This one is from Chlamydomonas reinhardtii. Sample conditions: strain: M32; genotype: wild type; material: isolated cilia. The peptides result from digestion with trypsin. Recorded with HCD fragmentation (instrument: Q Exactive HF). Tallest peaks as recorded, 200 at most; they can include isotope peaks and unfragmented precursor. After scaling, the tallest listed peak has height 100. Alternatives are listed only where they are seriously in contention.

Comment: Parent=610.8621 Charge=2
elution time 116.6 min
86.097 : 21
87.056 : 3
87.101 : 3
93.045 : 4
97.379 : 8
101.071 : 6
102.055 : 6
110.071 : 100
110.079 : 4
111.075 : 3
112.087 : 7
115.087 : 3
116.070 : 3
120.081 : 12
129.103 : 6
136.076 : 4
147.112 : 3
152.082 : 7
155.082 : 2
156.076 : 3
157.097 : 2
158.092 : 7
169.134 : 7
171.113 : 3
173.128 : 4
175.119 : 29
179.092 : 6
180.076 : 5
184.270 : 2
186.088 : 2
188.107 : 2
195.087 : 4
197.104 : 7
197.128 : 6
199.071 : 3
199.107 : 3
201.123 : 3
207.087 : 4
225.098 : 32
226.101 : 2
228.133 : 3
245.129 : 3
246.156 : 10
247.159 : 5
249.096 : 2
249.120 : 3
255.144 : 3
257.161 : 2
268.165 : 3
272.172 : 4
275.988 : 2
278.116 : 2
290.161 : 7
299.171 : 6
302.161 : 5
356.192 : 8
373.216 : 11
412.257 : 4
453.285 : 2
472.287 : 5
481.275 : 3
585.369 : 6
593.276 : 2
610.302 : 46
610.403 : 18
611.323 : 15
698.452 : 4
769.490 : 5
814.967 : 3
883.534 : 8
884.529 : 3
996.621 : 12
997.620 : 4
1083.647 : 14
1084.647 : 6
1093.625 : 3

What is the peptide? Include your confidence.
{"HSINALLVPTR": 0.98}

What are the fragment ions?
110.07 [imm. H], 225.10 [b2], 175.12 [y1], 86.10 [imm. L/I], 1083.65 [y10], 996.62 [y9], 373.22 [y3], 356.19 [y3-NH3], 883.53 [y8], 197.10 [a2], 158.09 [y1-NH3], 169.13 [int(VP-CO)], 112.09 [imm. R-NH3], 585.37 [y5], 1084.65 [y10+i], 197.13 [int(VP)], 299.17 [int(INA)], 769.49 [y7], 472.29 [y4], 207.09 [b2-H2O], 997.62 [y9+i], 412.26 [int(INAL)], 698.45 [y6], 173.13 [int(SI-CO)], 199.11 [int(PT)], 87.06 [imm. N], 171.11 [int(PT-CO)], 87.10 [imm. L/I+i], 111.08 [imm. H+i], 228.13 [int(IN)], 884.53 [y8+i], 201.12 [int(SI)], 186.09 [int(NA)], 226.10 [b2+i]